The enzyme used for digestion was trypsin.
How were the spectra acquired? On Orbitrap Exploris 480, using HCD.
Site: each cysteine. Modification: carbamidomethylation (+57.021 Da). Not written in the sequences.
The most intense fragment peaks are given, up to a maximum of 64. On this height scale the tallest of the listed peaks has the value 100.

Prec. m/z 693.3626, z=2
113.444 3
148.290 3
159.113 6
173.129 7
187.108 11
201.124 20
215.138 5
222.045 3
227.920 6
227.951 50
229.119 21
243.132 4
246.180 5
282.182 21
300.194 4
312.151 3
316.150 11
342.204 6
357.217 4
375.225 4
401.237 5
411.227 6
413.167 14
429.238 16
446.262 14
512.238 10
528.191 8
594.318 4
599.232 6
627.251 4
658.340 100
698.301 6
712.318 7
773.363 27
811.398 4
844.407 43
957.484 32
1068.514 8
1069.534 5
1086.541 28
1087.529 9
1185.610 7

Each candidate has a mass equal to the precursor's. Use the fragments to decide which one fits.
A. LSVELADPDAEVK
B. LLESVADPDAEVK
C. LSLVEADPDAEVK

LSVELADPDAEVK (A).

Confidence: near certain, 99%
Assigned peaks: 246.18 -> y2; 375.23 -> y3; 446.26 -> y4; 658.34 -> y6; 773.36 -> y7; 844.41 -> y8; 957.48 -> y9; 1086.54 -> y10; 1185.61 -> y11; 201.12 -> b2; 300.19 -> b3; 429.24 -> b4; 357.22 -> y3-H2O; 1068.51 -> y10-H2O; 282.18 -> b3-H2O; 411.23 -> b4-H2O; 173.13 -> a2; 159.11 -> internal SV-CO; 187.11 -> internal SV; 215.14 -> internal EL-CO; 229.12 -> internal VE; 243.13 -> internal EL; 316.15 -> internal SVE; 342.20 -> internal VEL; 413.17 -> internal PDAE; 512.24 -> internal PDAEV